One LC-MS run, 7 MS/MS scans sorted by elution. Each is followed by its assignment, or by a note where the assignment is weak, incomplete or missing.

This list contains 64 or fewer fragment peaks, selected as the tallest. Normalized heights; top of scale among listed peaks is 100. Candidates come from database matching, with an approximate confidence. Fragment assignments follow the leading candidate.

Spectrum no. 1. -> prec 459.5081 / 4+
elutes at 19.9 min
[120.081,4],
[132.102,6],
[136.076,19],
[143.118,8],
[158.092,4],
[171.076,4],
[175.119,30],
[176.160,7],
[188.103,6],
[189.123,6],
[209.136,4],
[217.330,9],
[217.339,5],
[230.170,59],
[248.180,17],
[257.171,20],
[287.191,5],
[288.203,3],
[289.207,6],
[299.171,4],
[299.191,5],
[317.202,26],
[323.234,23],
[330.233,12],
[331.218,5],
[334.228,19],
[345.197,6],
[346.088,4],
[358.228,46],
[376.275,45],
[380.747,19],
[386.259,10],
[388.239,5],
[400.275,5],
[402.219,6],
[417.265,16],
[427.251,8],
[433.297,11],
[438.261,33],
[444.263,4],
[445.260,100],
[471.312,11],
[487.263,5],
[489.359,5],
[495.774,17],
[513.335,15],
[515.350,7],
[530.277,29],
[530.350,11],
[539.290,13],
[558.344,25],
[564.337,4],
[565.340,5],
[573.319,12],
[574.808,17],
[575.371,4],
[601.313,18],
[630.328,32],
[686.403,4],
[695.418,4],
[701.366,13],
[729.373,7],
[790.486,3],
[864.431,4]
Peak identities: 445.260 [b2]; 230.170 [intact tag]; 438.261 [y5++]; 630.328 [y9-NH3++]; 175.119 [y1]; 317.202 [b1]; 558.344 [b3]; 323.234 [y3++]; 380.747 [y4++]; 574.808 [y8++]; 495.774 [y6++]; 417.265 [a2]; 539.290 [y7++]; 530.350 [a3]; 427.251 [b2-H2O]; 515.350 [y2-NH3]; 289.207 [a1]; 487.263 [y6-NH3++]; 686.403 [b4]; 158.092 [y1-NH3]; 346.088 [N(deam)DD internal]
Leading candidate: (tmt)-SQLQASN(deam)DDLK(tmt)R at M+1 - 0.90
Modifications: a TMT 6/10/11-plex tag on the N-terminus, deamidation on N7 and a TMT 6/10/11-plex tag on K11 | Elemental formula: C71[13C]8H134N20[15N]2O27 | Bonds covered: 10 of 11 | Protein: Paramyosin (A0A286QYA2) | Residues whose order the peaks leave open: L10-K11

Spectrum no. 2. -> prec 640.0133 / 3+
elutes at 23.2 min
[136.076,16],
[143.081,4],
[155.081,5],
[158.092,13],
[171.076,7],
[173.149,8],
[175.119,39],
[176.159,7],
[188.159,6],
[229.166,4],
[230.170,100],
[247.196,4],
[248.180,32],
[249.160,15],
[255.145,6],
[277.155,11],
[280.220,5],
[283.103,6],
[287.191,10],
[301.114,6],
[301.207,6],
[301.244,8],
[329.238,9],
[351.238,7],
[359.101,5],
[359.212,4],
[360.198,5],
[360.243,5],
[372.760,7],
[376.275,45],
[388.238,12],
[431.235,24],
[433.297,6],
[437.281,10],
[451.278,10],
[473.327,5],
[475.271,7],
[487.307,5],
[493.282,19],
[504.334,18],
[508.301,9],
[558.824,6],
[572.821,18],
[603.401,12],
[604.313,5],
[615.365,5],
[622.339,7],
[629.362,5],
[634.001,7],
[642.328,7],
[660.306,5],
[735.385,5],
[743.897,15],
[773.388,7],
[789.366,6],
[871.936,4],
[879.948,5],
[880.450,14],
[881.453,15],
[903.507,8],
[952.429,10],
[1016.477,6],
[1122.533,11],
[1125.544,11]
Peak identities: 230.170 [intact tag]; 175.119 [y1]; 431.235 [y4]; 572.821 [b6++]; 743.897 [b9++]; 158.092 [y1-NH3]; 451.278 [b4++]; 508.301 [b5++]; 773.388 [y7]; 351.238 [b2++]; 634.001 [precursor-NH3+++]; 301.114 [NDA internal]; 1016.477 [y9]; 629.362 [b7++]; 360.198 [y3]; 660.306 [y6]; 735.385 [b9-NH3++]
Leading candidate: (tmt)-K(tmt)NAENELNDANAR at M+1 - 0.99
Modifications: a TMT 6/10/11-plex tag on the N-terminus and a TMT 6/10/11-plex tag on K1 | Elemental formula: C73[13C]8H135N23[15N]2O28 | Bonds covered: 8 of 12 | Protein: Paramyosin (A0A286QYA2) | Residues whose order the peaks leave open: K1-N2, A3-E4, N8-D9, N11-A12

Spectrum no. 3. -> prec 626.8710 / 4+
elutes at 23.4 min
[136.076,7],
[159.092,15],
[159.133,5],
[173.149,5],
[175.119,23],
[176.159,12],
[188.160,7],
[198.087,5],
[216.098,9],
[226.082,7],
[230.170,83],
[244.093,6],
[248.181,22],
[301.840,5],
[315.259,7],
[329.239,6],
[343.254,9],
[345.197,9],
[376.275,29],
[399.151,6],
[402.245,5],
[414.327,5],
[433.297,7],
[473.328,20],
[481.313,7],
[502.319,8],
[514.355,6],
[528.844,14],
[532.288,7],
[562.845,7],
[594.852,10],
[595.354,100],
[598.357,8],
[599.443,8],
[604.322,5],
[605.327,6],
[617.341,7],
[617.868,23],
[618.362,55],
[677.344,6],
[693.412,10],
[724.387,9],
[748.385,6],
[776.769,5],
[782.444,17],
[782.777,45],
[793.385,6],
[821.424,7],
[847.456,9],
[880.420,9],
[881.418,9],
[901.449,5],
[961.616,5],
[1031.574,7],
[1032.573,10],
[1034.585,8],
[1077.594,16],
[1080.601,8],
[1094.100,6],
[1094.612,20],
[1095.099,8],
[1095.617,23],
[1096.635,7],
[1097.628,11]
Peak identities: 230.170 [intact tag]; 376.275 [y1]; 473.328 [y2]; 528.844 [y5++]; 345.197 [b1]; 724.387 [b9++]
Leading candidate: (tmt)-DVSTAK(tmt)EEEPEK(tmt)PK(tmt) at M+1 - 0.60 or something unlisted - 0.40

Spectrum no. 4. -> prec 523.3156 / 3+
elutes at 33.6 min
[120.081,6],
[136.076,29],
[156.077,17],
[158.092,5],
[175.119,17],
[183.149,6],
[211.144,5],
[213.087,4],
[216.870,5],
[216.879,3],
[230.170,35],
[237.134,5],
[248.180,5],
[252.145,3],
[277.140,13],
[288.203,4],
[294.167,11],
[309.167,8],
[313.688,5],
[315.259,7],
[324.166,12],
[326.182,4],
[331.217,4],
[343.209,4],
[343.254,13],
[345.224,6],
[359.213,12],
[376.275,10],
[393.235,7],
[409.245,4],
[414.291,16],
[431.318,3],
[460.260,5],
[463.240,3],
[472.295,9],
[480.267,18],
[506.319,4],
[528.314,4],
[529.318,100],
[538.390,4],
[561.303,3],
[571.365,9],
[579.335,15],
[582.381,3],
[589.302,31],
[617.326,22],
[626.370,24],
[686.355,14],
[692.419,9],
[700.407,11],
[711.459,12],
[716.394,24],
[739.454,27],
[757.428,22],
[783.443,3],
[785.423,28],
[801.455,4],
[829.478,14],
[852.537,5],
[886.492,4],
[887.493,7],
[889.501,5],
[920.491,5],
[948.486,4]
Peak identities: 529.318 [b3]; 230.170 [intact tag]; 739.454 [b5]; 716.394 [y6]; 626.370 [b4]; 617.326 [y5]; 480.267 [y4]; 156.077 [y1]; 414.291 [b2]; 829.478 [y7]; 343.254 [b1]; 324.166 [y3]; 711.459 [a5]; 294.167 [HR internal]; 309.167 [y5++]; 393.235 [VHR internal]; 315.259 [a1]; 183.149 [PL-CO internal]; 237.134 [VH internal]; 211.144 [PL internal]; 852.537 [b6]; 506.319 [IVHR internal]; 213.087 [DP internal]; 463.240 [y4-NH3]
Leading candidate: (tmt)-LADPLIVHRPAH - 0.99
Modifications: a TMT 6/10/11-plex tag on the N-terminus | Elemental formula: C69[13C]4H119N20[15N]O17 | Bonds covered: 10 of 11 | Protein: Hemocyanin type 1 (A0A7R6RYX0) | Residues whose order the peaks leave open: P10-A11

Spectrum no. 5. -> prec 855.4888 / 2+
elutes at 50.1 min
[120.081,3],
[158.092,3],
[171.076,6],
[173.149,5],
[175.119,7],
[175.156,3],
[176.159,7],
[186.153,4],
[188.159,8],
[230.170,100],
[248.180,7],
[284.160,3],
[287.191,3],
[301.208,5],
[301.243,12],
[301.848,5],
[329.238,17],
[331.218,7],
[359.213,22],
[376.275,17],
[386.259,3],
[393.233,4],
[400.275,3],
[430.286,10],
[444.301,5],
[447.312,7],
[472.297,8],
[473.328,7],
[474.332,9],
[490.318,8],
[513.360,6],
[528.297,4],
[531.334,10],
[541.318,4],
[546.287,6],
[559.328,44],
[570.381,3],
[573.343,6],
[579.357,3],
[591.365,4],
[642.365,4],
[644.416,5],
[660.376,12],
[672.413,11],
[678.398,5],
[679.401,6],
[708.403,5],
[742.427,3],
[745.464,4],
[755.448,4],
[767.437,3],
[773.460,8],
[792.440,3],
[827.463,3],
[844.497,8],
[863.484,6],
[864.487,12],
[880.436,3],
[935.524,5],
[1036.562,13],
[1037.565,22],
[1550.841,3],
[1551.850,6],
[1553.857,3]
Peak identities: 230.170 [intact tag]; 559.328 [b3]; 1037.565 [y7 M+1]; 376.275 [y1]; 329.238 [b1]; 1036.562 [y7]; 301.243 [a1]; 672.413 [b4]; 531.334 [a3]; 430.286 [b2]; 490.318 [y2]; 679.401 [y4 M+1]; 644.416 [a4]; 678.398 [y4]; 591.365 [y3]; 541.318 [b3-H2O]; 792.440 [y5]; 120.081 [imm. F]
Leading candidate: (tmt)-VTEIPFNSTNK(tmt) at M+2 - 0.99
Modifications: a TMT 6/10/11-plex tag on the N-terminus and a TMT 6/10/11-plex tag on K11 | Elemental formula: C71[13C]8H128N16[15N]2O23 | Bonds covered: 9 of 10 | Protein: Sodium/potassium-transporting ATPase subunit alpha (A0A386IQA3) | Residues whose order the peaks leave open: P5-F6

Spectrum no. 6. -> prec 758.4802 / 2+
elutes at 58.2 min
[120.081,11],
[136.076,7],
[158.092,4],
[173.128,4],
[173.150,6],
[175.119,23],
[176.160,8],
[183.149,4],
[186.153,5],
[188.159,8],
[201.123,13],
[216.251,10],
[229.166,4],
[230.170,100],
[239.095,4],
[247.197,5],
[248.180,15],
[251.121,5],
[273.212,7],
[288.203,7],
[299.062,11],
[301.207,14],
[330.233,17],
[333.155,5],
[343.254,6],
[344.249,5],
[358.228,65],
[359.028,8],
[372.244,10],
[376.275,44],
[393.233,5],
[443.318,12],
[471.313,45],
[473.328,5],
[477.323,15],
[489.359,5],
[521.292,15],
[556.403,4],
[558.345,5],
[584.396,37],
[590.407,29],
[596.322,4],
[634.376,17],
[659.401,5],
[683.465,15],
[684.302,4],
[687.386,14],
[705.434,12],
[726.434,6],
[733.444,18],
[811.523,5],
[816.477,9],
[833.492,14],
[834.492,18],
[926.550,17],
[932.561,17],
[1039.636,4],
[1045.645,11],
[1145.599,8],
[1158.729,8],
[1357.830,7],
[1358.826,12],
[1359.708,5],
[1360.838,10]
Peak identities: 230.170 [intact tag]; 358.228 [b1]; 471.313 [b2]; 376.275 [y1]; 584.396 [b3]; 590.407 [y3]; 330.233 [a1]; 926.550 [b6]; 932.561 [y6]; 477.323 [y2]; 683.465 [b4]; 833.492 [y5]; 705.434 [y4]; 443.318 [a2]; 1045.645 [y7]; 1158.729 [y8]; 811.523 [b5]; 1039.636 [b7]; 556.403 [a3]
Leading candidate: (tmt)-QIIVQDLTK(tmt) - 0.99
Modifications: a TMT 6/10/11-plex tag on the N-terminus and a TMT 6/10/11-plex tag on K9 | Elemental formula: C63[13C]8H124N14[15N]2O19 | Bonds covered: 8 of 8 | Protein: Paramyosin (A0A286QYA2) | Residues whose order the peaks leave open: none

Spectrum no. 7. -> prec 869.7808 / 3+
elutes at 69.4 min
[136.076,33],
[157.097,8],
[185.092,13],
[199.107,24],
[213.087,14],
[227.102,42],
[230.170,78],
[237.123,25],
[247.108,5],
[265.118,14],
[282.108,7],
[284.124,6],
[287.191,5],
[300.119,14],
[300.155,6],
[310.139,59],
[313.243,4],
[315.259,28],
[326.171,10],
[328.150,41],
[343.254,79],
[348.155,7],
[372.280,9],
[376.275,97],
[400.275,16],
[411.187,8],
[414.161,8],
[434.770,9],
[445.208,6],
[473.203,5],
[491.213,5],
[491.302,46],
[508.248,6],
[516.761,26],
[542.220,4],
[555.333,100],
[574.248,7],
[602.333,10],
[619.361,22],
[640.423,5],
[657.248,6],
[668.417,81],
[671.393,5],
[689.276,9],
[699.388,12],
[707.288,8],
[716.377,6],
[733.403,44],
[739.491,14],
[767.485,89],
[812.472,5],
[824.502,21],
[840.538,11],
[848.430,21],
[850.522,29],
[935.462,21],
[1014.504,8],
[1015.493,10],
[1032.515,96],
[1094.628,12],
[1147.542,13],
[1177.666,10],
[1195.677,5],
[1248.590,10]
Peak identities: 555.333 [b3]; 376.275 [y1]; 1032.515 [y7]; 767.485 [b5]; 668.417 [b4]; 343.254 [b1]; 230.170 [intact tag]; 310.139 [TPE-H2O internal]; 491.302 [y2]; 733.403 [y4]; 227.102 [PE internal]; 328.150 [TPE internal]; 136.076 [imm. Y]; 850.522 [b6-H2O]; 315.259 [a1]; 516.761 [y7++]; 237.123 [TY-CO internal]; 199.107 [TP internal]; 619.361 [y3]; 848.430 [y5]; 935.462 [y6]; 213.087 [PD internal]; 739.491 [a5]; 300.119 [DPS internal]; 265.118 [TY internal]; 1147.542 [y8]; 185.092 [PS internal]; 1094.628 [b8]; 1177.666 [b9-H2O]; 1015.493 [y7-NH3]; 602.333 [y3-NH3]; 326.171 [PDL internal]; 1248.590 [y9]; 1014.504 [y7-H2O]; 707.288 [PETYTD internal]; 414.161 [PSDN internal]; 157.097 [PS-CO internal]; 282.108 [DPS-H2O internal]; 716.377 [y4-NH3]; 508.248 [y7-NH3++]; 657.248 [PSDNQD internal]; 1195.677 [b9]; 640.423 [a4]; 491.213 [PETY internal]; 247.108 [TY-H2O internal]; 542.220 [PSDNQ internal]
Leading candidate: (tmt)-LPDLVTPETYTDPSDNQDK(tmt) at M+1 - 0.99
Modifications: a TMT 6/10/11-plex tag on the N-terminus and a TMT 6/10/11-plex tag on K19 | Elemental formula: C108[13C]8H182N24[15N]2O41 | Bonds covered: 15 of 18 | Protein: Hemocyanin type 1 (A0A7R6RYX0) | Residues whose order the peaks leave open: P2-D3, T6-E8

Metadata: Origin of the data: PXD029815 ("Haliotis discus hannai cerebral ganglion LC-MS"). Source organism: Haliotis discus hannai. The study asks why abalone movement behaviour differs between day and night. Cerebral ganglia of Haliotis discus hannai were collected at midnight (group D) and noon (group L) and compared by TMT quantitative proteomics; the labelled peptide mix was fractionated into 10 fractions, each run once. Sample details: run type: fraction series; material: cerebral ganglion; time of day: 00:00 (group D) and 12:00 (group L) mixed in TMT set. The digesting enzyme was trypsin. Spectra were acquired by HCD fragmentation; the instrument was LTQ FT.